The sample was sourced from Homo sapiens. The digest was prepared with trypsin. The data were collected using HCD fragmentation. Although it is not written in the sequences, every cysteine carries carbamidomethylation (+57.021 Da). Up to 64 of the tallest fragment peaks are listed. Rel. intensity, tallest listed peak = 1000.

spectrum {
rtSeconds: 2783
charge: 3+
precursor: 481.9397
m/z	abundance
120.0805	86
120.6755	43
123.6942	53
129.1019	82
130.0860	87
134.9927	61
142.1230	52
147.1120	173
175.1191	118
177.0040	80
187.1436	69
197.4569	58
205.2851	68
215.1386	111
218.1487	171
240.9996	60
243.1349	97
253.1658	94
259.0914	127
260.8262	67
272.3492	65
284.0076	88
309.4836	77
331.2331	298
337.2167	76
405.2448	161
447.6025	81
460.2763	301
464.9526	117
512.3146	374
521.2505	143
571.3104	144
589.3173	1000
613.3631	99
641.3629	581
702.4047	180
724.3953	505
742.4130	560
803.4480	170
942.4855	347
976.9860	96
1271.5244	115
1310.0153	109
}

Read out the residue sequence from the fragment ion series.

Neutral mass 1442.797 Da (precursor m/z 481.9397, 3+).

In the y series, reading runs from the C-terminus and begins at water plus a proton (19.018):
y1 147.1120: +128.0942 = K
y2 218.1487: +71.0367 = A
y3 331.2331: +113.0844 = L/I
y4 460.2763: +129.0432 = a gap consistent with E
y5 589.3173: +129.0410 = E
y6 702.4047: +113.0874 = L/I
y7 803.4480: +101.0433 = T
Final y -> MH+: 640.36 = a gap, left open

The b series goes from the N-terminus, and its starting value is a proton (1.007):
b? 512.3146: +511.3073 = a gap, left open
b? 641.3629: +129.0483 = E
b? 742.4130: +101.0501 = T

Reading, N- to C-terminus: [gap 511.3073]ETLE[gap 129.0432]LAK (unresolved stretches are given as masses). Read L as L or I.

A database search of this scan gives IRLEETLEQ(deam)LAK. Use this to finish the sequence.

511.3073 Da is IRLE, whose residues add up to 511.312.
129.0432 Da is Q(deam), whose residues add up to 129.043.
The whole peptide comes to 1442.798 Da, against 1442.797 measured.

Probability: 99%
Matched peaks:
ion	m/z
y5	589.3173
b5	641.3629
b6	742.4130
b6-H2O	724.3953
b4	512.3146
y4	460.2763
y3	331.2331
y6	702.4047
y1	147.1120
y2	218.1487
y7	803.4480
y5-H2O	571.3104
internal EE	259.0914
internal TL	215.1386
a5	613.3631
internal LE	243.1349
b2-NH3	253.1658
y1-NH3	130.0860
y1-H2O	129.1019
internal TL-CO	187.1436